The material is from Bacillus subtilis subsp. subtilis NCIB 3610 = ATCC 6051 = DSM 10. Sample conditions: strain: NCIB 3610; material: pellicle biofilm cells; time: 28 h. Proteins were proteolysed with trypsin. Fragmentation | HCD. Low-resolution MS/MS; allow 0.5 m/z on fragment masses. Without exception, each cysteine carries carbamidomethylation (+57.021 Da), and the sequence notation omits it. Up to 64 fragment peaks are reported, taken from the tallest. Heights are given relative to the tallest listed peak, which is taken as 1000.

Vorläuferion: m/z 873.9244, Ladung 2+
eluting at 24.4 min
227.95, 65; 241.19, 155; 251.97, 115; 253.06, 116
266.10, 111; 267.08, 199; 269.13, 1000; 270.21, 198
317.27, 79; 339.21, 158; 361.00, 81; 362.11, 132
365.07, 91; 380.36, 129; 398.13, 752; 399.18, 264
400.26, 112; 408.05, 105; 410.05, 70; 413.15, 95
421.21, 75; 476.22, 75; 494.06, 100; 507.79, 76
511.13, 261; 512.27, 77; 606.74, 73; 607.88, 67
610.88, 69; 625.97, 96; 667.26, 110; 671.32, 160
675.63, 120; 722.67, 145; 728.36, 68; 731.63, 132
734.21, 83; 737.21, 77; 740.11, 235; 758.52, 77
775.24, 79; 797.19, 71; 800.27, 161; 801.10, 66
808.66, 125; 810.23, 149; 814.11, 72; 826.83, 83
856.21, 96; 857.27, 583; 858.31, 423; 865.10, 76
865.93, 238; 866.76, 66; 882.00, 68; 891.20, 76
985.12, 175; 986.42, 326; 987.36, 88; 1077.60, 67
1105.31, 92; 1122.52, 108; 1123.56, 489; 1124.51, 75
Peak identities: y3+ +SVR 361.00; y5+ +YF 671.32; y6+ +E 800.27; y7+ +G 857.27; y9+ +HK 1122.52; y12++ +ELN 740.11; y13++ +H 808.66; b2+ +MH 269.13; b3+ +E 398.13; b4+ +L 511.13; a2+ 241.19; a6+ 734.21; b3+ isotope 399.18; b4+ isotope 512.27; y6+ isotope 801.10
Possible identities:
1. MHELNHKGEYFSVR - 0.99
Modifications: none; Molecular formula: C77H115N23O22S; Precursor error: +2.0 ppm; Explained intensity: 41%; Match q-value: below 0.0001; Species: Bacillus subtilis; Precursor neutral mass: 1745.834 Da; Order taken from the database: H6-K7, Y10-F11, S12-R14